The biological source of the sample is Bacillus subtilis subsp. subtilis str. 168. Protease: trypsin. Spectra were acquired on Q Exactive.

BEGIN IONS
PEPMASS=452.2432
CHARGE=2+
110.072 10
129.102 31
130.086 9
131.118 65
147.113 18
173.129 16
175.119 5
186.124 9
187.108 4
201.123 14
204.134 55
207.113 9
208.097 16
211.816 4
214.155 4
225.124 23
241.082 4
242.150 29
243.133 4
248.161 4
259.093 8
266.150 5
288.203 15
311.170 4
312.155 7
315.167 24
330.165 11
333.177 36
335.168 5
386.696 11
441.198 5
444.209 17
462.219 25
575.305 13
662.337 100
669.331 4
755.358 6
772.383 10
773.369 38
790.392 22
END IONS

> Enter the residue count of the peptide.
8 residues long.

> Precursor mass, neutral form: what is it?
Neutral mass: 902.472 Da; formula: (m/z − 1.00728) × 2.

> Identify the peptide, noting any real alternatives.
IQSLEEGK
ID confidence: firm, 99%

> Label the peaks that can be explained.
y1-18 129.102 | y1-17 130.086 | y1 147.113 | internal SL-28 173.129 | y2-18 186.124 | y2-17 187.108 | internal SL 201.123 | y2 204.134 | a2 214.155 | b2-17 225.124 | internal EE-18 241.082 | b2 242.150 | internal LE 243.133 | internal EE 259.093 | b3-18 311.170 | b3-17 312.155 | y3-18 315.167 | internal SLE 330.165 | y3 333.177 | y7-18^2 386.696 | y4-18 444.209 | y4 462.219 | y5 575.305 | y6 662.337 | y7-18 772.383 | y7-17 773.369 | y7 790.392

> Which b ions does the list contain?
b2.

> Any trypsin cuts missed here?
None.

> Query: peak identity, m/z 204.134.
m/z: 204.134 | Ion: y2 | Description: the last 2 residues (GK), charge 1+